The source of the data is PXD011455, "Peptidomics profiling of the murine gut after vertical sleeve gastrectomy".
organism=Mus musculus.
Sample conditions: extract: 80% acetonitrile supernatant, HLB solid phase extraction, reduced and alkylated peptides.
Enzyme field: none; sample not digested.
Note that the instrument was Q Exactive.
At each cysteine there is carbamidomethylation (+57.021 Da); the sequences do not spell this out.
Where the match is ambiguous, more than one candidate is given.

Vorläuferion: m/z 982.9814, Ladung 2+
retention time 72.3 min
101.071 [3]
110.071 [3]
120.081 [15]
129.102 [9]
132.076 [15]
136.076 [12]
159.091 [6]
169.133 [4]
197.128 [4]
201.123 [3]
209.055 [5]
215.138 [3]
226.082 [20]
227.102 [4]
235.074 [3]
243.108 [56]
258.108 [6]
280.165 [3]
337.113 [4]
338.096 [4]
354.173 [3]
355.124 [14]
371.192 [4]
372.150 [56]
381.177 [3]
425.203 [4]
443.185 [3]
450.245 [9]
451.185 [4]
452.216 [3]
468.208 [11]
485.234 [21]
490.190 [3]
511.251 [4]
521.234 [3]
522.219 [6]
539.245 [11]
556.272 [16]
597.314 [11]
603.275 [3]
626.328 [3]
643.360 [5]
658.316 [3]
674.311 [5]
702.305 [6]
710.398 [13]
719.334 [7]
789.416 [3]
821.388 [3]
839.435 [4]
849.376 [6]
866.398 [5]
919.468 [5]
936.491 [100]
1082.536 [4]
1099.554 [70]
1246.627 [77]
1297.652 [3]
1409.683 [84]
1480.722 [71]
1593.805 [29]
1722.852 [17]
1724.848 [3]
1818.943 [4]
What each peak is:
101.071  immonium Q
120.081  immonium F
136.076  immonium Y
226.082  b2-NH3
227.102  int(PE)
243.108  b2
258.108  int(QE)
355.124  b3-NH3
371.192  int(QEL)
372.150  b3
450.245  y3
468.208  b4-NH3
485.234  b4
539.245  b5-NH3
556.272  b5
597.314  y4
702.305  b6-NH3
710.398  y5
719.334  b6
839.435  y6
849.376  b7-NH3
866.398  b7
919.468  y7-NH3
936.491  y7
1082.536  y8-NH3
1099.554  y8
1246.627  y9
1409.683  y10
1480.722  y11
1593.805  y12
1722.852  y13
Leading candidate: NQELAYFYPELFRQF
Probability correct: 99%
Modifications: none | Chemical formula: C95H129N21O25 | Calculated monoisotopic mass: 1963.9468 Da | Bonds covered: 11 of 14 | Organism: Bos taurus | Precursor neutral mass: 1963.948 Da | Stretches of unproven order: N1-Q2, R13-F15